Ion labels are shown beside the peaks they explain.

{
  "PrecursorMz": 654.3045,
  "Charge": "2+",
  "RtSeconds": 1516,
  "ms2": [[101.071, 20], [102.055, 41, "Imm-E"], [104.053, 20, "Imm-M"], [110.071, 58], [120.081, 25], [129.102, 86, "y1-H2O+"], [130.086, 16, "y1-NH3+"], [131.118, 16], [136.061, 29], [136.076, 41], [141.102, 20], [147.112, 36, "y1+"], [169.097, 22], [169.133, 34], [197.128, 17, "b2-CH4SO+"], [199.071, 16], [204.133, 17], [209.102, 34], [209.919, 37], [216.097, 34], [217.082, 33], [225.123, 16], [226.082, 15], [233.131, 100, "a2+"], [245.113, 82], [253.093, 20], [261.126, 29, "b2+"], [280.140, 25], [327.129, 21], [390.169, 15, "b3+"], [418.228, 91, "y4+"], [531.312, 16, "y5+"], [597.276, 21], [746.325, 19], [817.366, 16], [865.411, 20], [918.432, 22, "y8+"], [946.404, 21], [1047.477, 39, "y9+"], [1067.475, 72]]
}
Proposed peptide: M[+15.9949]IEEEELPSSK (99%)
Modifications: oxidation on M1; Calculated monoisotopic mass: 1306.5962 Da; Error: -1.4 ppm; Intensity explained: 40%; Cleavages seen: 5 of 10; Protein match: Uncharacterized protein LOC116287130 isoform X1 (LOC116287130, A0A6P8HAV6); Location: 527-537

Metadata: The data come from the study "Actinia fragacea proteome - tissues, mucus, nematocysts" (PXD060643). Sample origin: Actinia fragacea. Recorded for this sample: extract: SDT buffer protein extract, trypsin digest. The digestion used trypsin. The instrument used was Q Exactive HF.